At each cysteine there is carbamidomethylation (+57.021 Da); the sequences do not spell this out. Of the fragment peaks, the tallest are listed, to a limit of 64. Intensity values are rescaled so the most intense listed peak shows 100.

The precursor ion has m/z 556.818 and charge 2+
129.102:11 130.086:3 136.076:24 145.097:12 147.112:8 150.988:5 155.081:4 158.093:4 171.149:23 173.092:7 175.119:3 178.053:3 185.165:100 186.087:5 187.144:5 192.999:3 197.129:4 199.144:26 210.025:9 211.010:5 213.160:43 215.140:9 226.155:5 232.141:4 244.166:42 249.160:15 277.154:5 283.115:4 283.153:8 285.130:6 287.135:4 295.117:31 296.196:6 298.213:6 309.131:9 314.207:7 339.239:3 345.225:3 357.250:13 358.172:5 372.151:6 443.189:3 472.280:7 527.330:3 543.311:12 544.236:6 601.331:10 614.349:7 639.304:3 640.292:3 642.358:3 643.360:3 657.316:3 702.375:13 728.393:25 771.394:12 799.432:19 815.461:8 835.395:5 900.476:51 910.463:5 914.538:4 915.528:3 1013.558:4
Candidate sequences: {"VLTANAADLPK": 0.99}
Mods: none | Matched intensity: 61% | Cleavages seen: 10 of 10 | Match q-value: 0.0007 | Residues the ladder does not order: none
Peak annotations: 185.165 = a2; 900.476 = y9; 213.160 = b2; 244.166 = y2; 728.393 = y7; 799.432 = y8; 357.250 = y3; 145.097 = TA-CO internal; 543.311 = y5; 129.102 = y1-H2O; 215.140 = LT internal; 147.112 = y1; 173.092 = TA internal; 614.349 = y6; 472.280 = y4; 314.207 = b3; 296.196 = b3-H2O; 372.151 = NAAD internal; 226.155 = y2-H2O; 187.144 = LT-CO internal; 186.087 = AN internal; 358.172 = TANA internal; 287.135 = TAN internal; 197.129 = LT-H2O internal; 155.081 = TA-H2O internal; 1013.558 = y10; 158.093 = AN-CO internal; 339.239 = y3-H2O; 130.086 = y1-NH3

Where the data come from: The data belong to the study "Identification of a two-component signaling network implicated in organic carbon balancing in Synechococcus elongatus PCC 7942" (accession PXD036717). Organism(s): Synechococcus elongatus PCC 7942 = FACHB-805. Sample conditions: strain: PCC 7942; material: cells; genotype: sucrose export strain (CscB-SPS); extract: streptavidin-enriched biotinylated proteins; comparison: ManS-APEX2 bait versus parent strain without fusion. Protease used: trypsin. Instrument = Q Exactive. Peaks come from MaxQuant's processed lists, in which most multiply charged fragments are given as 1+.